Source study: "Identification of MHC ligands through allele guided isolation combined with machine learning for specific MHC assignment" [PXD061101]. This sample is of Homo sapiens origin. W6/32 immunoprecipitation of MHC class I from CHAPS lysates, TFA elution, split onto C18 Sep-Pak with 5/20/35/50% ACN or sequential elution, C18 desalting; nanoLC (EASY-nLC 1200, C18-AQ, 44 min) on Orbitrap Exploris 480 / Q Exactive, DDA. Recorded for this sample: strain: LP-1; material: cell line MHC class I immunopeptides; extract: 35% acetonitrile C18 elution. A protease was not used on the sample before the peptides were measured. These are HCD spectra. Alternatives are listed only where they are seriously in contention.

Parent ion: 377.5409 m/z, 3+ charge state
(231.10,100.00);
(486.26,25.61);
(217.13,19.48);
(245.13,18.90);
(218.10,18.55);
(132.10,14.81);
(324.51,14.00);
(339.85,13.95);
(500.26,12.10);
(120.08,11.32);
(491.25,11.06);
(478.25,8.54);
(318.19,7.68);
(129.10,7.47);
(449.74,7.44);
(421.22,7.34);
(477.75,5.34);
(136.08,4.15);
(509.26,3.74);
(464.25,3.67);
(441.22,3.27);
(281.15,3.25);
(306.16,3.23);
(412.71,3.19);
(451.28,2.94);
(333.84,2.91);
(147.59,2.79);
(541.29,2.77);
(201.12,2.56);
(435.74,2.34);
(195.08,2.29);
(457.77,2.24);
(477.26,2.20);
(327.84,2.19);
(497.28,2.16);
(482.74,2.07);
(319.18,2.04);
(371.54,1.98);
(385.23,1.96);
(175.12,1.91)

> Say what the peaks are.
132.10 is y1 | 281.15 is y5^2 | 497.28 is y8^2 | 147.59 is b2^2 | 421.22 is b6^2 | 449.74 is b7^2 | 500.26 is b8^2 | 412.71 is b6-NH3^2 | 441.22 is b7-NH3^2 | 491.25 is b8-H2O^2 | 371.54 is parent-H2O^3 | 136.08 is imm Y

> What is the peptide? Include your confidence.
HRLYRDGTL (99%)

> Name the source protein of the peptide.
Protein angel homolog 1 (ANGEL1, Q9UNK9), residues 619 to 627.

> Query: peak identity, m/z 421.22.
The ion observed at m/z 421.22 is b6^2. It represents the first 6 residues (HRLYRD), charge 2+.

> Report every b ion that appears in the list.
b2, b6, b7 and b8.